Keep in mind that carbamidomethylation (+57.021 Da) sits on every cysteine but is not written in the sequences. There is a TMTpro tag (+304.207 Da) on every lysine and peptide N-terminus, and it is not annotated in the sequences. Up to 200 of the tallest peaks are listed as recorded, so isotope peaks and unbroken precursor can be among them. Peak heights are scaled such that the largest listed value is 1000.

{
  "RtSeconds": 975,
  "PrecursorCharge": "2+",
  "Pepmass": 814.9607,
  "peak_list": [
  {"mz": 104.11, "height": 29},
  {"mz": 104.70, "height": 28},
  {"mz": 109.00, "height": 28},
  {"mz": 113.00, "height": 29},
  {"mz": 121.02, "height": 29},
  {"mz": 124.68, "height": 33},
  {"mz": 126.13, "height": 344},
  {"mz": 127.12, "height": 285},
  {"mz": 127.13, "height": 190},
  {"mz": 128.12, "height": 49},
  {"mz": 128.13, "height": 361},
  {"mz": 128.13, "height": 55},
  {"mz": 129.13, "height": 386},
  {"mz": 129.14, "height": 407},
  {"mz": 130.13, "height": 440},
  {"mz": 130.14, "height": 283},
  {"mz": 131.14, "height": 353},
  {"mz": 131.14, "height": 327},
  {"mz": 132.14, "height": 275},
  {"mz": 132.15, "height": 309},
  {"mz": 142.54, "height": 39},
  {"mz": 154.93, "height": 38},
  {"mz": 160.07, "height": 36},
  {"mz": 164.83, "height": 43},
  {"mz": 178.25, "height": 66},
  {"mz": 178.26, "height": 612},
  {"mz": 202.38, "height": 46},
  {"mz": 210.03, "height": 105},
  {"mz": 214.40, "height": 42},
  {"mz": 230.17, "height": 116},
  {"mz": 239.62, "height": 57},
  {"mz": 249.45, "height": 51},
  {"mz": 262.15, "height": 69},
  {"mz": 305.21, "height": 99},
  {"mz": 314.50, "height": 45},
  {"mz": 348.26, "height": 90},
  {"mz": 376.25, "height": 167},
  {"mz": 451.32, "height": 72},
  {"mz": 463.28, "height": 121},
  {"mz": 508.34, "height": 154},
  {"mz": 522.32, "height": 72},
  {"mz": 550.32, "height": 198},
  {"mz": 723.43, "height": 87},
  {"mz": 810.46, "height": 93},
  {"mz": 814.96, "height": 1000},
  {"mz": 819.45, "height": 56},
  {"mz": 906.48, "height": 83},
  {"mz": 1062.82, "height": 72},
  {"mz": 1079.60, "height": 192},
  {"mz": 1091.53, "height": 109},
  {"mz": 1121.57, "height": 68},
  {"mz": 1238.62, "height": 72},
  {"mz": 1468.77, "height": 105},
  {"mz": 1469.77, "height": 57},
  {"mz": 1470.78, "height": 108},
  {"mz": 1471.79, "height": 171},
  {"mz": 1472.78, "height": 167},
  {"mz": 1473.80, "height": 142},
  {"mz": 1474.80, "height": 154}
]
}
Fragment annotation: y1 451.32, y2 508.34, y4 723.43, y5 810.46, y8 1079.60, b1 376.25, b2 463.28, b3 550.32, b6 819.45, b7 906.48, b9 1121.57, a1 348.26, a3 522.32, parent++ 814.96, intact tag 305.21, tag reporter 126.13, tag reporter 127.12, tag reporter 127.13, tag reporter 128.12, tag reporter 128.13, tag reporter 128.13, tag reporter 129.13, tag reporter 129.14, tag reporter 130.13, tag reporter 130.14, tag reporter 131.14, tag reporter 131.14, tag reporter 132.14, tag reporter 132.15
Peptide: ASSPATSSQGK, 0.99
Modifications: only the fixed ones | Monoisotopic mass: 1627.9026 Da | Precursor mass error: +2.6 ppm | Bonds covered: 7 of 10 | Source protein: Ribosome-binding protein 1 (Rrbp1, Q99PL5) | Protein positions: 189-199 | Observed mass: 1627.907 Da | Residues whose order the peaks leave open: P4-T6, S8-Q9

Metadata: The origin of the sample is Mus musculus. Cleavage enzyme: trypsin. Fragmentation was carried out by HCD, with Orbitrap Fusion Lumos as the instrument.